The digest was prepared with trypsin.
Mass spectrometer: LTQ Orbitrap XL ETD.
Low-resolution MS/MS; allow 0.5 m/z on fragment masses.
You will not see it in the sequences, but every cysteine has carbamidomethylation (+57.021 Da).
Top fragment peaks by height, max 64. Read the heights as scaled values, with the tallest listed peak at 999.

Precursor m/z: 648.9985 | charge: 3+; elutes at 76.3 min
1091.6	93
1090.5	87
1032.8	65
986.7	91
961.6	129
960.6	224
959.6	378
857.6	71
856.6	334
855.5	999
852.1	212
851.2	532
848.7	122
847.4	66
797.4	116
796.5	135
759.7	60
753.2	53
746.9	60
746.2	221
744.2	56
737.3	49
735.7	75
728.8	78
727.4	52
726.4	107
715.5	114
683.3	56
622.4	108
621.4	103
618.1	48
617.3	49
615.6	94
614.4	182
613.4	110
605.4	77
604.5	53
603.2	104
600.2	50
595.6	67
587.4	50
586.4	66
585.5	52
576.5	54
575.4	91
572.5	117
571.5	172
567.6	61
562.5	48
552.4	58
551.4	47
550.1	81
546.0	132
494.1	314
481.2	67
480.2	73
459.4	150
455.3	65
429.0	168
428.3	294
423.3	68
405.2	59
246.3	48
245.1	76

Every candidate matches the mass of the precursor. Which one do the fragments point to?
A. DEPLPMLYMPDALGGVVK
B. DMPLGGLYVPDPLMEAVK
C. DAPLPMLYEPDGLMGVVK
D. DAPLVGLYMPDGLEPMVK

A, peptide DEPLPMLYMPDALGGVVK. Matches among the b and y ions: 17 for A, 4 for B, 4 for C and 3 for D.

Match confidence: 0.99
Assignments: b2 at 245.1; y9 2+ at 428.3; b4 at 455.3; y5 at 459.4; y10 2+ at 494.1; b9 2+ at 546.0; b5 at 552.4; y6 at 572.5; y11 2+ at 575.4; b10-H2O 2+ at 585.5; b6 at 683.3; y14 2+ at 746.2; b7 at 796.5; y16 2+ at 851.2; y9 at 855.5; y9 isotope at 856.6; b8 at 959.6; b8 isotope at 960.6; y10 at 986.7; b9 at 1090.5